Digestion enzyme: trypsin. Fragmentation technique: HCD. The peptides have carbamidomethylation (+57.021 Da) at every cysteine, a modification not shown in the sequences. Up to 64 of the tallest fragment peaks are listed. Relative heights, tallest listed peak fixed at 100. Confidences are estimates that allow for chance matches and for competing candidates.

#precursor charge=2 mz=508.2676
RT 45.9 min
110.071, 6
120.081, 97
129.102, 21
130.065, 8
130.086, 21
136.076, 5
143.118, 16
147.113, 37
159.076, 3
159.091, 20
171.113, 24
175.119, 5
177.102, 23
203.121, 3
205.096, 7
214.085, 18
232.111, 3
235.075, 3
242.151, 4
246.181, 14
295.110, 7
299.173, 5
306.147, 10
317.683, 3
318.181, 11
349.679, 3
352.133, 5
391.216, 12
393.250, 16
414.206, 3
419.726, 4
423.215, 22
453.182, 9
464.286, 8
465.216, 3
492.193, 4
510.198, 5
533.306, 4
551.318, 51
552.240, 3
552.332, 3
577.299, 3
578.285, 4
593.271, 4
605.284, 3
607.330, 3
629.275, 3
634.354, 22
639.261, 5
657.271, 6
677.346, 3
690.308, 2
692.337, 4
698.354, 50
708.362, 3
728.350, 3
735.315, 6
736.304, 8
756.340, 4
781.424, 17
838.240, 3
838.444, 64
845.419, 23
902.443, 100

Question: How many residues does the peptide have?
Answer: 9 residues.

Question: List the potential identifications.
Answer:
1. LGFM[Oxidation]SAFVK: almost certain

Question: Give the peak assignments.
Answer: [(120.081, "F immonium"), (129.102, "y1-H2O+"), (130.086, "y1-NH3+"), (143.118, "a2+"), (147.113, "y1+"), (159.076, "int(SA)"), (171.113, "b2+"), (177.102, "int(GF-CO)"), (205.096, "int(GF)"), (235.075, "int(M[Oxidation]S)"), (246.181, "y2+"), (295.110, "int(FM[Oxidation])"), (306.147, "int(SAF)"), (317.683, "y6-CH4SO++"), (318.181, "b3+"), (349.679, "y6++"), (352.133, "int(GFM[Oxidation])"), (391.216, "y7-CH4SO++"), (393.250, "y3+"), (414.206, "y7-H2O++"), (423.215, "y7++"), (453.182, "int(FM[Oxidation]SA)"), (464.286, "y4+"), (465.216, "b4+"), (533.306, "y5-H2O+"), (551.318, "y5+"), (634.354, "y6-CH4SO+"), (698.354, "y6+"), (781.424, "y7-CH4SO+"), (838.444, "y8-CH4SO+"), (845.419, "y7+"), (902.443, "y8+")]

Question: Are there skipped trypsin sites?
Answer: None.

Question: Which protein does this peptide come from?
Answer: Dihydrolipoyllysine-residue succinyltransferase component of 2-oxoglutarate dehydrogenase complex, mitochondrial (DLST, P36957, Homo sapiens), residues 278 to 286; the same sequence is also encoded elsewhere (other genes: 1).